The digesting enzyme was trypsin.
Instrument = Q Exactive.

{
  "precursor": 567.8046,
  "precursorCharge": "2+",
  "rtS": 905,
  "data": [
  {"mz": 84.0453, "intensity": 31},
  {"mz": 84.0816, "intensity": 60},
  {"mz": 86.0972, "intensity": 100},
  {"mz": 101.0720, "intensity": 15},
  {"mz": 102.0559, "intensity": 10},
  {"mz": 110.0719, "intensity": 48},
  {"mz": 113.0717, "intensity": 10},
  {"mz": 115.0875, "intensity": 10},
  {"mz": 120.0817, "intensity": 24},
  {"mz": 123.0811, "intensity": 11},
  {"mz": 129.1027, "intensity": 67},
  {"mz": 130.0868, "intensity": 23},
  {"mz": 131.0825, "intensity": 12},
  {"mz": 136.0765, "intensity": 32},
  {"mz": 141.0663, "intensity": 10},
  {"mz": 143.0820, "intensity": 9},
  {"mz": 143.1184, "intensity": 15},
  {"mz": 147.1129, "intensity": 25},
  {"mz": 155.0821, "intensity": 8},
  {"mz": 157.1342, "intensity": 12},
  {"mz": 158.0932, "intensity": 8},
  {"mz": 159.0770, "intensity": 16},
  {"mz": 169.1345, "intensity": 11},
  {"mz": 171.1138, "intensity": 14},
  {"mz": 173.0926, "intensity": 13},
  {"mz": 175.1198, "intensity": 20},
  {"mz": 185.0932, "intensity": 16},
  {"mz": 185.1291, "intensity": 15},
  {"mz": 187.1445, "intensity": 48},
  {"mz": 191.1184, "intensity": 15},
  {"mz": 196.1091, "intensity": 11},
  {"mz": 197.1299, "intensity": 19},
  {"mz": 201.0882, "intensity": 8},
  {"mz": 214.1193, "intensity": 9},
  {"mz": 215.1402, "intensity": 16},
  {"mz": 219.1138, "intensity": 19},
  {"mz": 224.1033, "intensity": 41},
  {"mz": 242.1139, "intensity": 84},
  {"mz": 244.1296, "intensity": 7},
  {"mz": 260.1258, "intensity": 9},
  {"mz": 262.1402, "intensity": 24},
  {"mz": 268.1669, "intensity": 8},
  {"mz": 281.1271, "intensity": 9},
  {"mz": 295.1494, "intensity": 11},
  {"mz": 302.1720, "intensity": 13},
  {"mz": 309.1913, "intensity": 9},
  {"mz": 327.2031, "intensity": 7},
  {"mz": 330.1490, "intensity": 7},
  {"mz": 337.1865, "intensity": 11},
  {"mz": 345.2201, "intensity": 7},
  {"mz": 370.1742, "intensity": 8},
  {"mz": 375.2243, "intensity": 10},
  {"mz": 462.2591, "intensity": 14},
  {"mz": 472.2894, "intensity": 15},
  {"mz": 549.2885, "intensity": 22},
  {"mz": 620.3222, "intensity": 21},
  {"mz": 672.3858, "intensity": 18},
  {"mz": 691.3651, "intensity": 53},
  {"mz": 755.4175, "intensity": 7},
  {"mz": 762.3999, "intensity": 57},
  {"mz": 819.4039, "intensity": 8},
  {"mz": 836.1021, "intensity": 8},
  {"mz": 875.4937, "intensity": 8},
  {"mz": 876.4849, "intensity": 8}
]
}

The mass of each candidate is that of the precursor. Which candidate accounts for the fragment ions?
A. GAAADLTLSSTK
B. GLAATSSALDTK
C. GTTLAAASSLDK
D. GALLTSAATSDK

Answer C: GTTLAAASSLDK.

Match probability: 99%
Peak labels: 147.11 (y1 +K), 262.14 (y2 +D), 375.22 (y3 +L), 462.26 (y4 +S), 549.29 (y5 +S), 620.32 (y6 +A), 691.37 (y7 +A), 762.40 (y8 +A), 875.49 (y9 +L), 159.08 (b2 +GT), 260.13 (b3 +T), 129.10 (y1-18), 130.09 (y1-17), 244.13 (y2-18), 141.07 (b2-18), 242.11 (b3-18), 131.08 (a2), 214.12 (internal-AAA), 327.20 (internal-LAAA), 84.08 (imm. K-17), 86.10 (imm. L/I)